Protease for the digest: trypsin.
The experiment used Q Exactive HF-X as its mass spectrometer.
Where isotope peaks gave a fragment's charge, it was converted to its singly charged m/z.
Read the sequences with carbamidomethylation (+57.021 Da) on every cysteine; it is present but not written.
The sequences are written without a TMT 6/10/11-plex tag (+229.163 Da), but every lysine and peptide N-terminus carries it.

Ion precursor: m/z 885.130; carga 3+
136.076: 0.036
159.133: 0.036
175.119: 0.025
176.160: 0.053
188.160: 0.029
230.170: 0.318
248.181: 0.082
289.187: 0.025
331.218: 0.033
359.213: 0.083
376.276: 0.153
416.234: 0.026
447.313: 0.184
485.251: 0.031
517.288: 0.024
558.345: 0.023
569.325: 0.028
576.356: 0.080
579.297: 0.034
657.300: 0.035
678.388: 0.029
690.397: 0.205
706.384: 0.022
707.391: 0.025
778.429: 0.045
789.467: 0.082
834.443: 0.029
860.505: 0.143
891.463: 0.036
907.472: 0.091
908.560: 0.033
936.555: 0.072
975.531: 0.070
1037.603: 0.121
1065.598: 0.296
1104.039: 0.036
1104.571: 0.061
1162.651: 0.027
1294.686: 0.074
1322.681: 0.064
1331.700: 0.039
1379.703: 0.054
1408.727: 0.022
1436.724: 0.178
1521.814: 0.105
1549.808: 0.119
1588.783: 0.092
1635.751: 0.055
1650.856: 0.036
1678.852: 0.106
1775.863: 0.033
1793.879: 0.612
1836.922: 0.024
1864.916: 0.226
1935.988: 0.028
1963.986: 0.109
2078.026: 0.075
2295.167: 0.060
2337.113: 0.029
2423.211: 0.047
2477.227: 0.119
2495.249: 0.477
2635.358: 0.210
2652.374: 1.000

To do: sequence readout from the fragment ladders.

Precursor (3+) at m/z 885.130: neutral mass 2652.368 Da.

y series, C-terminal end first, starting from the mass of water plus a proton (19.018):
y1 376.276: +357.258 = K(+229.16)
y2 447.313: +71.037 = A
y3 576.356: +129.043 = E
y4 690.397: +114.041 = N
y5 789.467: +99.070 = V
y6 860.505: +71.038 = A
y7 975.531: +115.026 = D
y8 1104.571: +129.040 = E
y 1331.700: +227.129 = a gap that fits A + R, or L/I + N, or Q + V (order open)
y 1588.783: +257.083 = a gap that fits C(+57.02) + P, or E + Q (order open)
y 2295.167: +706.384 = an unread stretch
Last y ion to whole peptide (MH+): 358.21 = E with the terminal +229.16

For the b series, read from the N-terminus and start from a proton (1.007):
b1 359.213: +358.206 = E with the terminal +229.16
b2 416.234: +57.021 = G
b3 579.297: +163.063 = Y
b4 936.555: +357.258 = K(+229.16)
b5 1065.598: +129.043 = E
b6 1162.651: +97.053 = P
b7 1322.681: +160.030 = C(+57.02)
b8 1379.703: +57.022 = G
b9 1436.724: +57.021 = G
b10 1549.808: +113.084 = L/I
b11 1678.852: +129.044 = E
b12 1793.879: +115.027 = D
b13 1864.916: +71.037 = A
b14 1963.986: +99.070 = V
b15 2078.026: +114.040 = N
Delta (MH+ - H2O - last b): 557.34 = an unread stretch

Matched to EGYKEPCGGLEDAVNEAK, 2652.367 Da calc. The steps do not tell L from I, so the letters chosen there are not shown by the ladders.

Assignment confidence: very high, 99%
Peaks accounted for: imm Y at 136.076 | tag ion at 230.170 | a1+ at 331.218 | b1+ at 359.213 | y1+ at 376.276 | b2+ at 416.234 | y2+ at 447.313 | y3-H2O+ at 558.345 | y3+ at 576.356 | b3+ at 579.297 | y4+ at 690.397 | int. GYKE at 707.391 | y5+ at 789.467 | y6+ at 860.505 | a4+ at 908.560 | b4+ at 936.555 | y7+ at 975.531 | a5+ at 1037.603 | b5+ at 1065.598 | b16++ at 1104.039 | y8+ at 1104.571 | b6+ at 1162.651 | a7+ at 1294.686 | b7+ at 1322.681 | y11+ at 1331.700 | b8+ at 1379.703 | a9+ at 1408.727 | b9+ at 1436.724 | a10+ at 1521.814 | b10+ at 1549.808 | y13+ at 1588.783 | a11+ at 1650.856 | b11+ at 1678.852 | b12-H2O+ at 1775.863 | b12+ at 1793.879 | a13+ at 1836.922 | b13+ at 1864.916 | a14+ at 1935.988 | b14+ at 1963.986 | b15+ at 2078.026 | y17+ at 2295.167